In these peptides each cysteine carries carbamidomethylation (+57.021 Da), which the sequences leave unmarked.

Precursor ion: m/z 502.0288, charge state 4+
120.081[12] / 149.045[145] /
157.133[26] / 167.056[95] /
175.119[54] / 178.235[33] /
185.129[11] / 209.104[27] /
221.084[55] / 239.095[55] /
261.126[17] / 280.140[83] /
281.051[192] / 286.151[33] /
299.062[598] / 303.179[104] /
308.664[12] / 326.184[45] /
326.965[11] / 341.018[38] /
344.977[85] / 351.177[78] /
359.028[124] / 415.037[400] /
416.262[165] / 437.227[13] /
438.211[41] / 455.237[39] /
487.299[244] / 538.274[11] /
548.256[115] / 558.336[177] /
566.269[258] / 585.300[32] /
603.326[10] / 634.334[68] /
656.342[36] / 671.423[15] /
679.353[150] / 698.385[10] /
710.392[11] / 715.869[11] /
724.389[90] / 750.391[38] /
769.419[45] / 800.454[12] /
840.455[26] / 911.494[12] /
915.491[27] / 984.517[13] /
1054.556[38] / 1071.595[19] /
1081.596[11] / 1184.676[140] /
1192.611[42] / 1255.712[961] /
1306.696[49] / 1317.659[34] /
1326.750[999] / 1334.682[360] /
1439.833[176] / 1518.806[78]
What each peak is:
1326.750: y12
1255.712: y11
1334.682: b13
566.269: b6
487.299: y4
558.336: y5
1439.833: y13
416.262: y3
679.353: b7
1184.676: y10
548.256: b6-H2O
303.179: y2
724.389: b14^2+
280.140: b3
1518.806: b15
351.177: b4
175.119: y1
1306.696: a13
438.211: b5
750.391: b8
1054.556: y9-NH3
1317.659: b13-NH3
286.151: y2-NH3
209.104: int. AH
915.491: y8
157.133: int. LA-CO
1071.595: y9
671.423: y6
185.129: int. LA
538.274: a6
715.869: b14-NH3^2+
603.326: b12^2+
Matches: {"AAHASQLAALRDELAALQR": "99%"}
Modified residues: none; Formula: C85H145N29O27; Monoisotopic mass: 2004.0865 Da; Cleavages seen: 16 of 18; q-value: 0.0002; Source protein: Kinesin-like protein (LOC113504608, A0A7E5WR31); Observed mass: 2004.086 Da; Residues the ladder does not order: A1-H3

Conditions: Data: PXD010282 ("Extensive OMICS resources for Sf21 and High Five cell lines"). The study covers Spodoptera frugiperda and Trichoplusia ni. Digested with trypsin. Fragment m/z values are singly charged equivalents where a charge could be assigned, and as recorded otherwise.